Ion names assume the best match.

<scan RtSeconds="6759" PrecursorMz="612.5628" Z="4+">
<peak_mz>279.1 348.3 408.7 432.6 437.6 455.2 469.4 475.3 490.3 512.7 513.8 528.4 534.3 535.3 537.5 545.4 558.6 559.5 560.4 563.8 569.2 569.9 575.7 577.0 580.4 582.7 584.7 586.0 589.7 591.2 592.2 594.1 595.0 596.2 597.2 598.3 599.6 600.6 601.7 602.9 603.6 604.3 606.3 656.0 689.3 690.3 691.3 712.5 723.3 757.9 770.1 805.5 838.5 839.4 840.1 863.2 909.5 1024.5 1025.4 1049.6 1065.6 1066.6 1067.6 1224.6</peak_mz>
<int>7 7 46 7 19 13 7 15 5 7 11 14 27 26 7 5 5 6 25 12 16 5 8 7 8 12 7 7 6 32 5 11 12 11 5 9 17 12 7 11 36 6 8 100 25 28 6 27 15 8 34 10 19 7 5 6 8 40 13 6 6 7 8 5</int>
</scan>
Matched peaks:
* 603.6 = y3
* 528.4 = y7(2+)
* 563.8 = y8(2+)
* 408.7 = y9(3+)
* 656.0 = y10(2+)
* 437.6 = y10(3+)
* 712.5 = y11(2+)
* 475.3 = y11(3+)
* 770.1 = y12(2+)
* 513.8 = y12(3+)
* 805.5 = y13(2+)
* 863.2 = y14(2+)
* 560.4 = b3
* 723.3 = b4
* 838.5 = b5
* 909.5 = b6
* 455.2 = b6(2+)
* 1024.5 = b7
* 1224.6 = b9
* 839.4 = b5+i
* 1025.4 = b7+i
Candidates, best first:
  [TMT6plex]-SGWYDADLSPAGHEEAK[TMT6plex]R - 0.99
Modifications: a TMT 6/10/11-plex tag on the N-terminus and a TMT 6/10/11-plex tag on K17 | Mass error: -2.5 ppm | Cleavages seen: 10 of 17 | Measured neutral mass: 2446.222 Da | Peptide ends: one end was not made by the enzyme | Residues whose order the peaks leave open: S1-W3, G12-E15, A16-R18

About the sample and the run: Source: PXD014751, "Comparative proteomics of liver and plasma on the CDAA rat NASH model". The biological source of the sample is Rattus norvegicus. Protease: trypsin. Run on Orbitrap Fusion Lumos, fragmented with CID. The fragment scans are low resolution (about ±0.5 m/z).